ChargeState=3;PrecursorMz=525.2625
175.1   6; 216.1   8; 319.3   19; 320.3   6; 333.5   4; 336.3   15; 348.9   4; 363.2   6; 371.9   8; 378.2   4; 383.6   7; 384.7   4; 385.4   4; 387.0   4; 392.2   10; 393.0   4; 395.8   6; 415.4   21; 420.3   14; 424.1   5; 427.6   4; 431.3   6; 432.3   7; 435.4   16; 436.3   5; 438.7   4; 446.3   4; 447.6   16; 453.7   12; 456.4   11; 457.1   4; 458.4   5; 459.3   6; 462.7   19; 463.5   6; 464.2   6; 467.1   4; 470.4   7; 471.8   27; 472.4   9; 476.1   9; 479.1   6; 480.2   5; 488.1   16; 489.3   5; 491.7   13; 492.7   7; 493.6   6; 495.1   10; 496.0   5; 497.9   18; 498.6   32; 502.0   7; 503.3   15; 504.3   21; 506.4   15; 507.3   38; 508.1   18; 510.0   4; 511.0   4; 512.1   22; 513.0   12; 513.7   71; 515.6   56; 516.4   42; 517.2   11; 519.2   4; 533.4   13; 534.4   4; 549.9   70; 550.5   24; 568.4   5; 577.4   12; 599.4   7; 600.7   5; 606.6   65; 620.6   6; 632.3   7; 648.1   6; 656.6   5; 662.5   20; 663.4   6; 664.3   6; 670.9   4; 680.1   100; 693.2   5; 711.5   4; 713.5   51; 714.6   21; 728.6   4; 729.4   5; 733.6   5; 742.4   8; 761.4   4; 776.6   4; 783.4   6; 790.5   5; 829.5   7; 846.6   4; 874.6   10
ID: TNM(+15.99)IGVISGSQSHAR
Chance of being right: 98%
Mods: oxidation on M3; Molecular formula: C63H108N22O23S; Calculated mass: 1572.7678 Da; Explained intensity: 29%; Cleavages seen: 10 of 14
Peak assignments: 175.1 (y1), 216.1 (b2), 371.9 (y7++), 415.4 (y8++), 453.7 (y13+++), 470.4 (y4), 471.8 (y9++), 476.1 (b4), 491.7 (y14+++), 533.4 (b5), 534.4 (b5 isotope), 549.9 (y11++), 606.6 (y12++), 632.3 (b6), 680.1 (y13++), 742.4 (y7), 829.5 (y8)

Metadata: The study's record names Bathymodiolus thermophilus and Bathymodiolus azoricus. Protein digestion was performed with trypsin. Fragments were measured at unit resolution, so match them within 0.5 m/z.